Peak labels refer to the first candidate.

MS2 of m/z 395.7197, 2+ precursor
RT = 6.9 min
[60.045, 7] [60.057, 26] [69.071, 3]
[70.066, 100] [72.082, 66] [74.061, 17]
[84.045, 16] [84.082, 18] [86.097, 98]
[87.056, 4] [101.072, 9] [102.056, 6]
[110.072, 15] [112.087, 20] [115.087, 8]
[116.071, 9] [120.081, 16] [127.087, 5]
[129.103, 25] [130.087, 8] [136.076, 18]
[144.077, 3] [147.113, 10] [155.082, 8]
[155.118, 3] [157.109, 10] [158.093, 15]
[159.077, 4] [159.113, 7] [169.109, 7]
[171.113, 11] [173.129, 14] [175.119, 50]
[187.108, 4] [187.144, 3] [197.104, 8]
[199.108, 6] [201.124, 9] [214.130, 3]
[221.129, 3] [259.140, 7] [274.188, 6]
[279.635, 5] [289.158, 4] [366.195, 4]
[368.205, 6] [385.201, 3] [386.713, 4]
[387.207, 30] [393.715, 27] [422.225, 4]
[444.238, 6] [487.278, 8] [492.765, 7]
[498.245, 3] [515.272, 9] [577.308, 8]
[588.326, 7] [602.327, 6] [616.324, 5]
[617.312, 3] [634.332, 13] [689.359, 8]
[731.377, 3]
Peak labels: 175.12: y1+; 577.31: y5+; 289.16: y5++; 634.33: y6+; 214.13: b2+; 368.21: b4+; 515.27: b5+; 616.32: b6+; 157.11: y1-H2O+; 158.09: y1-NH3+; 259.14: y2-NH3+; 197.10: b2-NH3+; 498.25: b5-NH3+; 487.28: a5+; 588.33: a6+; 386.71: p-H2O++; 387.21: p-NH3++; 70.07: Imm-P; 74.06: Imm-T; 112.09: Imm-R-NH3; 120.08: Imm-F
Leading candidate: RGPGFTR
Reliability: secure
Could also be: none found
Molecular formula: C34H55N13O9 | Theoretical neutral mass: 789.4246 Da | Mass error: +0.3 ppm | Explained intensity: 40% | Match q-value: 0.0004 | Protein: Prostaglandin G/H synthase 2 (Ptgs2, Q05769) | Location: 202-208 | Measured neutral mass: 789.425 Da | Residues whose order the peaks leave open: P3-G4

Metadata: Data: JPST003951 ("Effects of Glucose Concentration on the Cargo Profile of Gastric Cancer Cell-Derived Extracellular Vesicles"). Organism of origin: Mus musculus. Recorded for this sample: strain: GAN-KP gastric cancer cells; material: extracellular vesicles from conditioned medium. Digestion: trypsin. The mass spectrometer was Q Exactive.